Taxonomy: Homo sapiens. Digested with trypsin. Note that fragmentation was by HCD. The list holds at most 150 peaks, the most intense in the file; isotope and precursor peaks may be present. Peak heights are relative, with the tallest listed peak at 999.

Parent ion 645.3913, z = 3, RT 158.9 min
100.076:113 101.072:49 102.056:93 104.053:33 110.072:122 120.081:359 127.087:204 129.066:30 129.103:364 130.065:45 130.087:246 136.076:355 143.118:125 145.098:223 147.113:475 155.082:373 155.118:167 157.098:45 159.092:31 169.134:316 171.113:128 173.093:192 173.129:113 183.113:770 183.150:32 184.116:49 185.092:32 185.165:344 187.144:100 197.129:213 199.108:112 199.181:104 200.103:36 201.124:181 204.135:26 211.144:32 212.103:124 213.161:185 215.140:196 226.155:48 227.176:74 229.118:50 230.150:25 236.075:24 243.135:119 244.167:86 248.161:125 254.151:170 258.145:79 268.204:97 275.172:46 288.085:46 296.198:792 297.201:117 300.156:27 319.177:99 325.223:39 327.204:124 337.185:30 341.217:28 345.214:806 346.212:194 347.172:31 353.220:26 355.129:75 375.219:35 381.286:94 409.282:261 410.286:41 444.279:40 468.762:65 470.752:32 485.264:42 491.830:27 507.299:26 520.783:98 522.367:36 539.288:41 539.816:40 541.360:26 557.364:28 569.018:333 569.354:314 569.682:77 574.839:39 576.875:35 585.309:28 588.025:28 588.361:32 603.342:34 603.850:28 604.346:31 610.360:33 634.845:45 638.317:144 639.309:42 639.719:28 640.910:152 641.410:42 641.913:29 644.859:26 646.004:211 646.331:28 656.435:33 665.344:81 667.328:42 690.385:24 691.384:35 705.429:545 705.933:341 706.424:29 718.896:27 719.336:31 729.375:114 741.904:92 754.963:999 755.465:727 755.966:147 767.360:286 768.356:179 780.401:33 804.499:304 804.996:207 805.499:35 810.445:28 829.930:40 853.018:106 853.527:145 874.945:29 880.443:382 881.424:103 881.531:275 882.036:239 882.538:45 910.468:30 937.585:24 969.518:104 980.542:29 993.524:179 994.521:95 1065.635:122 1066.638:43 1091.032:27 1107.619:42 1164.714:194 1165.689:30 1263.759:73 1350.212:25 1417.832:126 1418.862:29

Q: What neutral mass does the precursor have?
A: Subtract 1.00728 from the m/z and multiply the result by 3: 1933.152 Da.

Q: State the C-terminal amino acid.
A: Residue: lysine (K).

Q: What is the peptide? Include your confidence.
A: ATGPVVEQAVRGLVLVPTK (almost certain, 99%)

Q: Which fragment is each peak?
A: 101.072 -> Q immonium; 102.056 -> E immonium; 129.103 -> y1-H2O; 130.087 -> y1-NH3; 145.098 -> a2; 147.113 -> y1; 155.082 -> b2-H2O; 173.093 -> b2; 212.103 -> b3-H2O; 230.150 -> y2-H2O; 248.161 -> y2; 254.151 -> int GPV; 296.198 -> int PVV; 297.201 -> int PVV 13C; 327.204 -> y3-H2O; 345.214 -> y3; 353.220 -> int GPVV; 409.282 -> int VLVP; 410.286 -> int VLVP 13C; 444.279 -> y4; 491.830 -> y9 2+; 507.299 -> b6-H2O; 541.360 -> y10 2+; 557.364 -> y5; 569.018 -> y16 3+; 569.354 -> y16 3+ 13C; 576.875 -> y11 2+; 588.025 -> y17 3+; 588.361 -> y17 3+ 13C; 639.719 -> precursor-NH3 3+; 640.910 -> y12 2+; 641.410 -> y12 2+ 13C; 641.913 -> y12 2+ 13C2; 656.435 -> y6; 705.429 -> y13 2+; 705.933 -> y13 2+ 13C; 754.963 -> y14 2+; 755.465 -> y14 2+ 13C; 755.966 -> y14 2+ 13C2; 804.499 -> y15 2+; 804.996 -> y15 2+ 13C; 805.499 -> y15 2+ 13C2; 853.018 -> y16 2+; 881.531 -> y17 2+; 882.036 -> y17 2+ 13C; 882.538 -> y17 2+ 13C2